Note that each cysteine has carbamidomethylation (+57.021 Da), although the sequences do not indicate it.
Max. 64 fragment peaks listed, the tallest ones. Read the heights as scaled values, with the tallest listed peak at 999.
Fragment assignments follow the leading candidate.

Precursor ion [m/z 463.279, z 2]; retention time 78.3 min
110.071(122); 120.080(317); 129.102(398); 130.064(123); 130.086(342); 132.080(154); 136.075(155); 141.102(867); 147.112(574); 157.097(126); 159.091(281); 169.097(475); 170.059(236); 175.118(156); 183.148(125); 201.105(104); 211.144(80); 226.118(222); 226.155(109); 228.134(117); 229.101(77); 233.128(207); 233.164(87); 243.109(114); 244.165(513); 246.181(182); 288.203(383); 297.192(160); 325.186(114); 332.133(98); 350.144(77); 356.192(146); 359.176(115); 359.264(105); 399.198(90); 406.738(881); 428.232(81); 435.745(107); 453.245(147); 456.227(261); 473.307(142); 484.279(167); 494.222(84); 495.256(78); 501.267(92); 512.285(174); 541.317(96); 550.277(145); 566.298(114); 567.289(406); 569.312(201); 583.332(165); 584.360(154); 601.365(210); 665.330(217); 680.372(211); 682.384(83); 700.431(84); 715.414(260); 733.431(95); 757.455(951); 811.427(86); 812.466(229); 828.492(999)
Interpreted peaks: 147.112 (y1); 244.165 (y2); 601.365 (y5); 715.414 (y6); 828.492 (y7); 211.144 (b2); 325.186 (b3); 569.312 (b5); 682.384 (b6); 129.102 (y1-H2O); 130.086 (y1-NH3); 226.155 (y2-H2O); 183.148 (a2); 297.192 (a3); 541.317 (a5)
Best candidate: PLNIMIPK - toss-up; alternatively LPMNLLPK - toss-up
The fragments do not clearly separate these candidates.
Observed mass: 924.543 Da

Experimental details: The sample material stems from Homo sapiens. Recorded for this sample: material: retinal pigment epithelium, organelle-enriched fraction; clinical group: early AMD (Minnesota Grading System stage 2). Digest: trypsin. Instrument of acquisition: Orbitrap Fusion Lumos.